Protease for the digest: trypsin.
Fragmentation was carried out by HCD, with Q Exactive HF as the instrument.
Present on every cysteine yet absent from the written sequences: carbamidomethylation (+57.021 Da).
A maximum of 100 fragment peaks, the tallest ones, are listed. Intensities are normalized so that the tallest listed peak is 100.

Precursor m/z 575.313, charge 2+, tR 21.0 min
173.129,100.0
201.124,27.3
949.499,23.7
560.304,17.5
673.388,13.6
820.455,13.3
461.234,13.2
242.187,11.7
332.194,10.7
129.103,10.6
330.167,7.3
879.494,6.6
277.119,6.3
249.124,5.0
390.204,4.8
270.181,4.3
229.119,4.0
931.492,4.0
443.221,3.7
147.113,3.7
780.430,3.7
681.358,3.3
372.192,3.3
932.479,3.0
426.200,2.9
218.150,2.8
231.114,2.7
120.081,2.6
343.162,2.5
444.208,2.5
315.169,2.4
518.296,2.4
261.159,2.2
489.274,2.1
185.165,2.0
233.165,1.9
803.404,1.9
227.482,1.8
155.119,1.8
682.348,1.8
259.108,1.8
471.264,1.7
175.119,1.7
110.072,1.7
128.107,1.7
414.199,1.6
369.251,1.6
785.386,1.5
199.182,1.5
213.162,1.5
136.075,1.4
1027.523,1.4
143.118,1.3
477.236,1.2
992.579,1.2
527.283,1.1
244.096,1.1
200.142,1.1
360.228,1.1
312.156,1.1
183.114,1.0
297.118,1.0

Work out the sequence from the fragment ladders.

With a charge of 2+, the precursor at m/z 575.313 amounts to 1148.611 Da as a neutral molecule.

y ions in order from the C-terminus, measured from water plus a proton (19.018):
y1 147.113: +128.095 = K
y2 218.150: +71.037 = A
y3 332.194: +114.044 = N
y4 461.234: +129.040 = E
y5 560.304: +99.070 = V
y6 673.388: +113.084 = L/I
y7 820.455: +147.067 = F
y8 949.499: +129.044 = E
From the final y ion to the full peptide (MH+): 200.12 = a gap, perhaps L/I + S, or T + V

b series, N-terminal end first, starting from the mass of a proton (1.007):
b2 201.124: +200.117 = a gap, perhaps L/I + S, or T + V
b3 330.167: +129.043 = E
b4 477.236: +147.069 = F
b 932.479: +455.243 = unidentified residues
Subtract the last b ion from the whole peptide (MH+, less water): 199.13 = a gap, perhaps A + K

Partial sequence: <200.117>EFLVENAK. Any L could be I.

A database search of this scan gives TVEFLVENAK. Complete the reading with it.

- TV: calculated 200.116, observed 200.117
Peptide mass: 1148.608 Da (calculated).

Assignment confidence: 99%
Explained peaks: 120.081 [imm. F], 129.103 [y1-H2O], 147.113 [y1], 173.129 [a2], 183.114 [b2-H2O], 185.165 [LV-CO internal], 201.124 [b2], 213.162 [LV internal], 218.150 [y2], 229.119 [VE internal], 233.165 [FL-CO internal], 249.124 [EF-CO internal], 259.108 [EF-H2O internal], 261.159 [FL internal], 277.119 [EF internal], 312.156 [b3-H2O], 315.169 [y3-NH3], 330.167 [b3], 332.194 [y3], 343.162 [VEN internal], 360.228 [FLV internal], 372.192 [EFL-H2O internal], 390.204 [EFL internal], 414.199 [VENA internal], 443.221 [y4-H2O], 444.208 [y4-NH3], 461.234 [y4], 477.236 [b4], 489.274 [VEFL internal], 560.304 [y5], 673.388 [y6], 820.455 [y7], 931.492 [y8-H2O], 932.479 [b8], 949.499 [y8]